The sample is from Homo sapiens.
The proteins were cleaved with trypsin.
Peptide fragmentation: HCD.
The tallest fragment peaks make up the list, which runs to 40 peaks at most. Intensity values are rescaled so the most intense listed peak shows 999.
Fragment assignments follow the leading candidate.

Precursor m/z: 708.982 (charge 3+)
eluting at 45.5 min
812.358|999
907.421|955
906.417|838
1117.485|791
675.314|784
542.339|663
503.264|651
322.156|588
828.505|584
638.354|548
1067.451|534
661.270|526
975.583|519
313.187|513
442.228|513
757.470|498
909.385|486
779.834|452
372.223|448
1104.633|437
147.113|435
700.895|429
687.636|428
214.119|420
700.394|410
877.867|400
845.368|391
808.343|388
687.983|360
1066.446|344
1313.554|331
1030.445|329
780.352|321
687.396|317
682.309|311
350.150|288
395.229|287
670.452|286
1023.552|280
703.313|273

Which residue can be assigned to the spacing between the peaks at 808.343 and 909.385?
Difference 101.042, in line with threonine (T) (residue mass 101.048).

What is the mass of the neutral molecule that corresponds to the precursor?
Mass (neutral) 2123.924 Da, computed as (m/z − 1.00728) × 3.

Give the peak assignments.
[(147.113, "y1"), (372.223, "y3"), (503.264, "y4"), (661.270, "b5"), (675.314, "y6"), (703.313, "precursor-NH3^3"), (808.343, "b6"), (812.358, "y7"), (909.385, "b7"), (1030.445, "y9"), (1117.485, "y10"), (1313.554, "b11")]

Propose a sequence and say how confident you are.
- [Carbamyl]-M[Oxidation]REANFTVSSMHGDMPQK | 0.99

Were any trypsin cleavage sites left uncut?
missed=1; after R2.

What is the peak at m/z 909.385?
You are looking at b7 at m/z 909.385, which corresponds to the first 7 residues (MREANFT), charge 1+.

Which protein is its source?
Eukaryotic initiation factor 4A-III (EIF4A3, P38919), residues 297 to 314.